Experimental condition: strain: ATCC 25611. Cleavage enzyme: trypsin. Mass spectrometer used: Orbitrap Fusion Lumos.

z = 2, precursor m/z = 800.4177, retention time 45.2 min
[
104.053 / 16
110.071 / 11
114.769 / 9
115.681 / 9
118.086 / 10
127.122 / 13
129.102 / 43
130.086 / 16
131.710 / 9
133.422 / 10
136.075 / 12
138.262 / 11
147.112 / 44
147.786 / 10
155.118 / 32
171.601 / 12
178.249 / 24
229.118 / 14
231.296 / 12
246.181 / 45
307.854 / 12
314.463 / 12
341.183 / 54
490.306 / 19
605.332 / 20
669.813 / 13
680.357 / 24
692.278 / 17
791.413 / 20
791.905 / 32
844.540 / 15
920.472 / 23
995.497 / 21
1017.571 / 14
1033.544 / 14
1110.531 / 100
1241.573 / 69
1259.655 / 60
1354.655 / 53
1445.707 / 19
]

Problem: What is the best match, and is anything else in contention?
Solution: (+26.02)-KGEPELSLDDMLVK
Match probability: 85%
Other contenders: none found

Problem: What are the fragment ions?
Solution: y1 at 147.112; y2 at 246.181; y4 at 490.306; y5 at 605.332; y8 at 920.472; y11 at 1259.655; y13 at 1445.707; b1 at 155.118; b3 at 341.183; b6 at 680.357; b9 at 995.497; b10 at 1110.531; b11 at 1241.573; b12 at 1354.655; y1-H2O at 129.102; y1-NH3 at 130.086; a1 at 127.122; precursor-H2O^2 at 791.413; precursor-NH3^2 at 791.905; int LD at 229.118; immonium M at 104.053